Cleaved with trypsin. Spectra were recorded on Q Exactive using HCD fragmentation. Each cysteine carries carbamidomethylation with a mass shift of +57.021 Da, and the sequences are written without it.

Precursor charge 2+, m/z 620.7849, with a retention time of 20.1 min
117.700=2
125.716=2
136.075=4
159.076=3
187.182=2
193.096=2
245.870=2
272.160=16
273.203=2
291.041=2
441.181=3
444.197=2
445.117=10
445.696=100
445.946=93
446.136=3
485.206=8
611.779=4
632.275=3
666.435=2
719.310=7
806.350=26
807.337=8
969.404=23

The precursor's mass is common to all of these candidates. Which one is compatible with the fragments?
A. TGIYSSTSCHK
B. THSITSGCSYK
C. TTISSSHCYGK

Option: A; peptide: TGIYSSTSCHK. The matched b and y ions number 8 for A, 0 for B and 0 for C.

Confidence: 99%
Peak assignments:
| m/z | ion |
|---|---|
| 444.197 | y3+ |
| 632.275 | y5+ |
| 719.310 | y6+ |
| 806.350 | y7+ |
| 969.404 | y8+ |
| 485.206 | y8++ |
| 159.076 | b2+ |
| 272.160 | b3+ |
| 611.779 | precursor-H2O++ |
| 136.075 | immonium Y |